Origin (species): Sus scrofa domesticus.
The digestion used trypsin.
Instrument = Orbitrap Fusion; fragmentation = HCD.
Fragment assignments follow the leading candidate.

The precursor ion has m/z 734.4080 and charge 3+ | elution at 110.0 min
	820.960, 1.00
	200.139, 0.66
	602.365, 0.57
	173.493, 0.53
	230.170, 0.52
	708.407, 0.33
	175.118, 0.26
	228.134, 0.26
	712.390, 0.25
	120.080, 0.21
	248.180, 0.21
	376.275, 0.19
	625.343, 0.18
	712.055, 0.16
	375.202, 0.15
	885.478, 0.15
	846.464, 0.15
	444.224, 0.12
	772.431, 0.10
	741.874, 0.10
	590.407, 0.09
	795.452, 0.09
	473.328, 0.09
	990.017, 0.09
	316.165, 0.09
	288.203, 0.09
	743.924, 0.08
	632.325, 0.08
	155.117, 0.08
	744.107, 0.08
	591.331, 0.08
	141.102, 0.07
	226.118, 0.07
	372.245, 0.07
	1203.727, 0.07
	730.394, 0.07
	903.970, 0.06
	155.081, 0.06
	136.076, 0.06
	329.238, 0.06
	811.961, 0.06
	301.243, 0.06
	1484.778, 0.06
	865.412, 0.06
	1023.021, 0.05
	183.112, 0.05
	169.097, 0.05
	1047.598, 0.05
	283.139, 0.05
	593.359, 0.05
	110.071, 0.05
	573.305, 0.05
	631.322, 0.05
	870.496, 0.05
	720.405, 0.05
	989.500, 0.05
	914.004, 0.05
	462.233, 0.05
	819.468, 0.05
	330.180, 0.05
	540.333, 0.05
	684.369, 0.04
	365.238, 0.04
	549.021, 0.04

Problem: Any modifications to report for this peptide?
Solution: Yes, the peptide has a TMT 6/10/11-plex tag on K11.

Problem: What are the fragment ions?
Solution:
mz,ion
175.118,y1 +R
846.464,y8
1203.727,y9 +K[TMT6plex]
602.365,y9²⁺
708.407,y11²⁺ +PD
743.924,y12²⁺ +A
772.431,y13²⁺ +G
820.960,y14²⁺ +P
228.134,b2 +NL
375.202,b3 +F
462.233,b4 +S
914.004,b16²⁺
593.359,y9-H2O²⁺
811.961,y14-H2O²⁺
444.224,b4-H2O
200.139,a2
141.102,int AP-CO
155.081,int PG
169.097,int AP
226.118,int PGA
795.452,int PGAPDK[TMT6plex]
120.080,Imm-F
230.170,tag ion

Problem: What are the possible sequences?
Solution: NLFSVPGAPDK[TMT6plex]PTVSSVTR
Match probability: 0.99